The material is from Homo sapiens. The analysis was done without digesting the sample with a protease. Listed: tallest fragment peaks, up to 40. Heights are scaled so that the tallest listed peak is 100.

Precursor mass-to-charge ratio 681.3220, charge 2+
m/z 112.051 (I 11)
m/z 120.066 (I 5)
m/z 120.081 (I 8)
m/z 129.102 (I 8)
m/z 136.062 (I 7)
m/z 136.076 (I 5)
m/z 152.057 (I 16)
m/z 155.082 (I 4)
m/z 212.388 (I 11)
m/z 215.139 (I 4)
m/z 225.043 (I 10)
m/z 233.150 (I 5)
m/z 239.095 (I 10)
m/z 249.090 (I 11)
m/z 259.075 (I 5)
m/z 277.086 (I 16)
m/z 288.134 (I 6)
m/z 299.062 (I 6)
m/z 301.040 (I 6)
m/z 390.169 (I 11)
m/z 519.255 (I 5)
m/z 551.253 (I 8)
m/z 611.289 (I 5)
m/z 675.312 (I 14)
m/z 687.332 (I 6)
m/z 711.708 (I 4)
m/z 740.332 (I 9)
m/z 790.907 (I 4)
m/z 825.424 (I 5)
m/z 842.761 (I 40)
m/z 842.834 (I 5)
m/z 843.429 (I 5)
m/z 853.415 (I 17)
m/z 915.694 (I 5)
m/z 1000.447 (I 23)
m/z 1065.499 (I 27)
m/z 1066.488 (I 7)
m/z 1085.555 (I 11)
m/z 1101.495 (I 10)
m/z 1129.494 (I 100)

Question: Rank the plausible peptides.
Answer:
* M(ox)ELERPGGNEIT: secure

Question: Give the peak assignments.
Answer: y1 at 120.066, internal-PG at 155.082, y2-H2O at 215.139, y2 at 233.150, a2 at 249.090, b2-H2O at 259.075, b2 at 277.086, b3 at 390.169, b5 at 675.312, y7 at 687.332, y8-H2O at 825.424, y8 at 843.429, b9 at 1000.447, b10-CH4SO at 1065.499, y10 at 1085.555, a10 at 1101.495, b10 at 1129.494

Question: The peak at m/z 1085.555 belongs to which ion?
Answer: m/z 1085.555 = y10; the last 10 residues (LERPGGNEIT), charge 1+.

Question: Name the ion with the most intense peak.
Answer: The m/z 1129.494 peak is b10, meaning the first 10 residues (MELERPGGNE), charge 1+.